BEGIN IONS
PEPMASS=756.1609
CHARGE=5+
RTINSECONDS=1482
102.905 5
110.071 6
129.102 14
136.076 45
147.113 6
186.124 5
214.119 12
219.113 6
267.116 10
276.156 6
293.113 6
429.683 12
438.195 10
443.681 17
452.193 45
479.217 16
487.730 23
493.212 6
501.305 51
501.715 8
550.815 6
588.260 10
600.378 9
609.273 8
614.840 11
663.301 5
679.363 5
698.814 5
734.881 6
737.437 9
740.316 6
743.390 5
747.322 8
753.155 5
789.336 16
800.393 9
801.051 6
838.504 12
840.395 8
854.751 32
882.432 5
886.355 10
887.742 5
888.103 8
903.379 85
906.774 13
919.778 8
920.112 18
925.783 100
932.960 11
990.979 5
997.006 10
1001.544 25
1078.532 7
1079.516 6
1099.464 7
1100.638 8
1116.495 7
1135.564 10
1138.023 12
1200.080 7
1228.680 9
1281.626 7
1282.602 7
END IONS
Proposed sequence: YMGHVSNNVGGVYENYKTYDQEGAVYTHVPKEK
Match confidence: firm, 99%
Mods: none
Bonds covered: 23 of 32
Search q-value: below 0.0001
Protein match: Zinc-dependent metalloprotease (Celly_0681, F0RBB3)
Residues: 619-651
Measured neutral mass: 3775.768 Da
Stretches of unproven order: Y1-V5, S6-N7, Y19-D20, G23-A24, Y26-T27, P30-K31
Assigned peaks: [(110.071, "imm(H)"), (129.102, "y1-H2O+"), (136.076, "imm(Y)"), (147.113, "y1+"), (186.124, "int(NV-CO)"), (214.119, "int(NV)"), (267.116, "a2+"), (276.156, "y2+"), (293.113, "int(YE)"), (443.681, "b8-NH3++"), (452.193, "b8++"), (493.212, "b9-NH3++"), (501.305, "y4+"), (550.815, "y9++"), (588.260, "b5+"), (600.378, "y5+"), (614.840, "y11++"), (679.363, "y12++"), (734.881, "y13-NH3++"), (737.437, "y6+"), (743.390, "y13++"), (789.336, "b7+"), (800.393, "y20+++"), (854.751, "y21+++"), (882.432, "y15++"), (886.355, "b8-NH3+"), (903.379, "b8+"), (906.774, "y23+++"), (925.783, "y24+++"), (932.960, "y16++"), (997.006, "y17++"), (1001.544, "y8+"), (1078.532, "y18++"), (1099.464, "b11-NH3+"), (1116.495, "b11+"), (1135.564, "y19++"), (1200.080, "y20++"), (1228.680, "y11+"), (1281.626, "y21++")]

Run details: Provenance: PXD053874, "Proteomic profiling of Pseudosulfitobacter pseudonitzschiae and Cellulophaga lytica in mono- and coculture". The study covers Cellulophaga lytica and Pseudosulfitobacter pseudonitzschiae. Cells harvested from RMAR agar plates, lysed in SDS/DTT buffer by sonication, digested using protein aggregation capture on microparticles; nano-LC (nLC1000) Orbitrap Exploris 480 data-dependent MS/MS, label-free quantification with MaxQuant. Sample details: material: cells from agar colonies; medium: RMAR agar (1.2% agar). Protease used: trypsin. Precursors were fragmented using HCD; instrument: Orbitrap Exploris 480.